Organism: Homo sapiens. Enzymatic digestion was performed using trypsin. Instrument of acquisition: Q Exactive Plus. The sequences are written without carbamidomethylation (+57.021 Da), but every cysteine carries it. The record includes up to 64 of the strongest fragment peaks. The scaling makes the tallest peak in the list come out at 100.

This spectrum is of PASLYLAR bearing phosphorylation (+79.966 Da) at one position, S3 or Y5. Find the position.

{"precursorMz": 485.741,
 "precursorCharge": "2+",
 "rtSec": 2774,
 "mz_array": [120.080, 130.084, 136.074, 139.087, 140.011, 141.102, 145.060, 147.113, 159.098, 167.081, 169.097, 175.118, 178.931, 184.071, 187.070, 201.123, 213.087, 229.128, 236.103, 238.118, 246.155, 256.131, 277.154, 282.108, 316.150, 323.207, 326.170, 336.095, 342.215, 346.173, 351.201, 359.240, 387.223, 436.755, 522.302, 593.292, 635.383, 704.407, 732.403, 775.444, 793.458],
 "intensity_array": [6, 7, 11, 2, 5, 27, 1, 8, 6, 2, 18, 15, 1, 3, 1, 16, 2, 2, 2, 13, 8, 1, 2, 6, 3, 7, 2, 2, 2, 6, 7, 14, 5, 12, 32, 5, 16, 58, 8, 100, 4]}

The site is S3, and the peptide is written PAS(+79.97)LYLAR. S3, not Y5, is consistent with b3 at 336.095, y4 at 522.302 and y5 at 635.383.

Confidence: confident
Annotation:
  136.074 imm(Y)
  141.102 a2
  169.097 b2
  175.118 y1
  229.128 y2-NH3
  238.118 b3-H3PO4
  246.155 y2
  277.154 int. LY
  336.095 b3
  342.215 y3-NH3
  351.201 b4-H3PO4
  359.240 y3
  436.755 prec-H3PO4^2
  522.302 y4
  635.383 y5
  704.407 y6-H3PO4
  775.444 y7-H3PO4